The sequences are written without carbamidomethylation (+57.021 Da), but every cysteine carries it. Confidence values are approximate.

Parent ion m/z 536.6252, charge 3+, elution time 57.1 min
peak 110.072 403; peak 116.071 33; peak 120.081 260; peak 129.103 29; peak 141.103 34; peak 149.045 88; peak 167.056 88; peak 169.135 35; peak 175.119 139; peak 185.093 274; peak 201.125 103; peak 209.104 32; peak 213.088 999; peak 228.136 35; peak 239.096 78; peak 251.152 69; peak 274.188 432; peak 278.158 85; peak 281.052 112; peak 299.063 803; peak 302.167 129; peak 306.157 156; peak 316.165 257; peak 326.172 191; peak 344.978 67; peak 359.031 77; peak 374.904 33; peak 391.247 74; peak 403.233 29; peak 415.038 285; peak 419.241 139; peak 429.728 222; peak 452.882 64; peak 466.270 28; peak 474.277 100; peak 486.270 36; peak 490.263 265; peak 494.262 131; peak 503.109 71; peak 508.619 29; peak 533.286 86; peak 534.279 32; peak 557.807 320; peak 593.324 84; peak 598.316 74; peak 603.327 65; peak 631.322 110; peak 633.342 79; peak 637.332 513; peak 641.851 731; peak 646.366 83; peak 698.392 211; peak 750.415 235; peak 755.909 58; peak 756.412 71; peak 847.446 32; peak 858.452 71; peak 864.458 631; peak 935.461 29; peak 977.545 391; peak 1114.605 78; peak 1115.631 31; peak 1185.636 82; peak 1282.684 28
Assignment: PDIPAHLNIFSEVR
How sure: almost certain, 99%
Chemical formula: C73H114N20O21; Theoretical neutral mass: 1606.8467 Da; Precursor mass error: +4.4 ppm; Share of listed intensity explained: 75%; Cleavages seen: 13 of 13; Residues the ladder does not order: none
Fragment annotation:
peak 110.072 403 "imm H"; peak 116.071 33 "?"; peak 120.081 260 "imm F"; peak 129.103 29 "?"; peak 141.103 34 "?"; peak 149.045 88 "?"; peak 167.056 88 "?"; peak 169.135 35 "?"; peak 175.119 139 "y1"; peak 185.093 274 "a2"; peak 201.125 103 "?"; peak 209.104 32 "internal-AH"; peak 213.088 999 "b2"; peak 228.136 35 "internal-LN"; peak 239.096 78 "?"; peak 251.152 69 "internal-HL"; peak 274.188 432 "y2"; peak 278.158 85 "?"; peak 281.052 112 "?"; peak 299.063 803 "?"; peak 302.167 129 "?"; peak 306.157 156 "internal-PAH"; peak 316.165 257 "b6++"; peak 326.172 191 "b3"; peak 344.978 67 "?"; peak 359.031 77 "?"; peak 374.904 33 "?"; peak 391.247 74 "?"; peak 403.233 29 "y3"; peak 415.038 285 "?"; peak 419.241 139 "internal-IPAH"; peak 429.728 222 "b8++"; peak 452.882 64 "?"; peak 466.270 28 "a5"; peak 474.277 100 "?"; peak 486.270 36 "b9++"; peak 490.263 265 "y4"; peak 494.262 131 "b5"; peak 503.109 71 "?"; peak 508.619 29 "?"; peak 533.286 86 "internal-PAHLN"; peak 534.279 32 "?"; peak 557.807 320 "y9++"; peak 593.324 84 "y10++"; peak 598.316 74 "?"; peak 603.327 65 "b11++"; peak 631.322 110 "b6"; peak 633.342 79 "y11-NH3++"; peak 637.332 513 "y5"; peak 641.851 731 "y11++"; peak 646.366 83 "internal-PAHLNI"; peak 698.392 211 "y12++"; peak 750.415 235 "y6"; peak 755.909 58 "y13++"; peak 756.412 71 "y13++ isotope"; peak 847.446 32 "?"; peak 858.452 71 "b8"; peak 864.458 631 "y7"; peak 935.461 29 "?"; peak 977.545 391 "y8"; peak 1114.605 78 "y9"; peak 1115.631 31 "?"; peak 1185.636 82 "y10"; peak 1282.684 28 "y11"

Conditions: The sample material stems from Homo sapiens. Which fragmentation method? HCD.